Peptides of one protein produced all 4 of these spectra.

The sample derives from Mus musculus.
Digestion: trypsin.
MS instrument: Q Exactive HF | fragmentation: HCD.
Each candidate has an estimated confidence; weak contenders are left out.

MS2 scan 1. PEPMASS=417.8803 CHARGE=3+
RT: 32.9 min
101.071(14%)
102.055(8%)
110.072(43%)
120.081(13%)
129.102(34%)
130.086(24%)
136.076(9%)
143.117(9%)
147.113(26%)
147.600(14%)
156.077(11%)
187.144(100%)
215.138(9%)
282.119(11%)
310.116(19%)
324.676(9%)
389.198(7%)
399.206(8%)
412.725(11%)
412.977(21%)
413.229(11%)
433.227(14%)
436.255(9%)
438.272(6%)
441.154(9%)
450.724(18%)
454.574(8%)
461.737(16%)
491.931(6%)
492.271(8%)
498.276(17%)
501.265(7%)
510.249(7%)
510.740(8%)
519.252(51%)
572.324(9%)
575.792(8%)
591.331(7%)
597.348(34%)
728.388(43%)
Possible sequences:
  TLDGHMVVRSH - 99%
Peaks accounted for:
H immonium 110.072
y1 156.077
a2 187.144
b2 215.138
int DGH 310.116
y3 399.206
y7^2 433.227
int DGHM 441.154
y8^2 461.737
y4 498.276
y9-18^2 510.249
y9-17^2 510.740
y9^2 519.252
y10^2 575.792
y5 597.348
y6 728.388

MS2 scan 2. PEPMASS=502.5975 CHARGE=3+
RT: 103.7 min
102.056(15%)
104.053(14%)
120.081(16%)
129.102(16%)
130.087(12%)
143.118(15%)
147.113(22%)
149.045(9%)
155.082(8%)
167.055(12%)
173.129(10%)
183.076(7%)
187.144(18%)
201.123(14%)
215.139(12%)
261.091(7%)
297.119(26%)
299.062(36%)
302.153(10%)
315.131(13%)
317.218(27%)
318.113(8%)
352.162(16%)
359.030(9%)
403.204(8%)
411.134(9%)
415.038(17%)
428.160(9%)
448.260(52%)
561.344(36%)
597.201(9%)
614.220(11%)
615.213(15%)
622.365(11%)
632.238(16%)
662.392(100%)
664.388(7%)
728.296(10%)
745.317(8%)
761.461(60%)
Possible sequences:
  EANMEGIVTIMGLK - 99%
Peaks accounted for:
a1 102.056
M immonium 104.053
y1-18 129.102
y1-17 130.087
y1 147.113
int VT-28 173.129
b2-18 183.076
int TI-28 187.144
int VT 201.123
int TI 215.139
int ME 261.091
b3-18 297.119
int IMG 302.153
b3 315.131
y3 317.218
int MEG 318.113
int TIMG 403.204
b4-18 428.160
y4 448.260
y5 561.344
b6-18 614.220
b6-17 615.213
b6 632.238
y6 662.392
b7-17 728.296
b7 745.317
y7 761.461

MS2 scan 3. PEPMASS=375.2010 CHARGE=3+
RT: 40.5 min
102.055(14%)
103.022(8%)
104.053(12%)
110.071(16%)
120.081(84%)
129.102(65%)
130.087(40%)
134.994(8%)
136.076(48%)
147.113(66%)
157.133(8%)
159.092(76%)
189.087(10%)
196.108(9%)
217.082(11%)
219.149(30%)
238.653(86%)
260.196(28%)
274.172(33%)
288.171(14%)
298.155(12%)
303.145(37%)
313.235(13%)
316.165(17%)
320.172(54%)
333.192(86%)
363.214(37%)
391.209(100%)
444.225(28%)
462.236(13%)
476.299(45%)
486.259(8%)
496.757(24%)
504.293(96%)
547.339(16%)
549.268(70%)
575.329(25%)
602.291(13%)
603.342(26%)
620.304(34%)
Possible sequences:
  YRALASEWK - 99%
Peaks accounted for:
E immonium 102.055
y1-18 129.102
y1-17 130.087
Y immonium 136.076
y1 147.113
W immonium 159.092
int SE-28 189.087
b3^2 196.108
int SE 217.082
b5^2 288.171
b2-17 303.145
y2-17 316.165
b2 320.172
y2 333.192
a3 363.214
b3 391.209
y3-18 444.225
y3 462.236
a4 476.299
b4 504.293
a5 547.339
y4 549.268
b5 575.329
y5-18 602.291
y5 620.304

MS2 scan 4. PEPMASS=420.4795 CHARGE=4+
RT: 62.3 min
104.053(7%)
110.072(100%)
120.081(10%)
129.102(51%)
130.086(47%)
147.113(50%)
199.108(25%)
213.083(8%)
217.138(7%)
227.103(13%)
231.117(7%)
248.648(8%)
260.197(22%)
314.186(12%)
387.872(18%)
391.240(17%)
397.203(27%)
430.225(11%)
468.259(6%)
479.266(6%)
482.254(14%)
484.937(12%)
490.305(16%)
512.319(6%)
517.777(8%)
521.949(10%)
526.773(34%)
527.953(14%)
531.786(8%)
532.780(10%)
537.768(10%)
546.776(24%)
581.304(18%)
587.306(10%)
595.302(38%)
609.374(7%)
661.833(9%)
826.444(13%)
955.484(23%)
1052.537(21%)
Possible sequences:
  PEIRLPSGSDHVMLK - 99%
Peaks accounted for:
M immonium 104.053
H immonium 110.072
y1-18 129.102
y1-17 130.086
y1 147.113
a2 199.108
b2 227.103
int VM 231.117
b4^2 248.648
y2 260.197
y5^2 314.186
y3 391.240
b11^3 397.203
b12^3 430.225
b4-17 479.266
y13^3 484.937
y4 490.305
int EIRL 512.319
b10^2 526.773
y14^3 527.953
b11^2 595.302
b5 609.374
b10 1052.537

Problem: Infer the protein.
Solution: Neural cell adhesion molecule 1 (Ncam1, P13595).

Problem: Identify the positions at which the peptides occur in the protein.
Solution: TLDGHMVVRSH (355-365), EANMEGIVTIMGLK (555-568), YRALASEWK (639-647), PEIRLPSGSDHVMLK (648-662).

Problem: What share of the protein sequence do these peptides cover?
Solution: covered=49; length=1115 residues; coverage=4%